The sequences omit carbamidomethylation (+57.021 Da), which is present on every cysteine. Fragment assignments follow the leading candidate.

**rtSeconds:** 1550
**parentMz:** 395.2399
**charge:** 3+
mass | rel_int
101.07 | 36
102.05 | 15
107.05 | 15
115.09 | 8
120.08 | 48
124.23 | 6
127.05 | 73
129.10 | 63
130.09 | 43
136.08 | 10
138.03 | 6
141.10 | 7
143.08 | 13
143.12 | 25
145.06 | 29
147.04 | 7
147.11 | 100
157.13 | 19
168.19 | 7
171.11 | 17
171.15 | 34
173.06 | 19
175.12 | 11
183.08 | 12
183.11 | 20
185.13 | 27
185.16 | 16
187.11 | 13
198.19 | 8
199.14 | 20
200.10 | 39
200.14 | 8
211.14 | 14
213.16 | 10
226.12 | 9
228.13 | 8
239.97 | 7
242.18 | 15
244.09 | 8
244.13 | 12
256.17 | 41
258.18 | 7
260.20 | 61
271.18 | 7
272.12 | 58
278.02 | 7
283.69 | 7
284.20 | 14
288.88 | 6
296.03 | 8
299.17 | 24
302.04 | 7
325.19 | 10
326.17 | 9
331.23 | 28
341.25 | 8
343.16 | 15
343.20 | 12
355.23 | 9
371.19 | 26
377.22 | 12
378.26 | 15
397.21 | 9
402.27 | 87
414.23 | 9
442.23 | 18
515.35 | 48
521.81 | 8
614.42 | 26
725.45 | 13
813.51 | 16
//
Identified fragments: [(147.11, "y1 +K"), (260.20, "y2 +L"), (331.23, "y3 +A"), (402.27, "y4 +A"), (515.35, "y5 +I"), (258.18, "y5^2"), (614.42, "y6 +V"), (813.51, "y8 +AQ"), (173.06, "b2 +GD"), (272.12, "b3 +V"), (371.19, "b4 +V"), (442.23, "b5 +A"), (129.10, "y1-H2O"), (130.09, "y1-NH3"), (242.18, "y2-H2O"), (725.45, "y7-NH3"), (145.06, "a2"), (244.13, "a3"), (343.20, "a4"), (414.23, "a5"), (256.17, "internal-IAA"), (284.20, "internal-VIA"), (299.17, "internal-VAQ"), (355.23, "internal-VIAA"), (101.07, "immonium Q")]
Proposed sequence: GDVVAQVIAALK, 99%
Modifications: none
Formula: C53H94N14O16
Monoisotopic mass: 1182.6972 Da
Precursor error: +0.5 ppm
Intensity explained: 55%
Bonds covered: 10 of 11
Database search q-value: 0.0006

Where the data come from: Peptides were generated by digestion with trypsin. The fragmentation method was HCD, and the measurements were made on Q Exactive HF.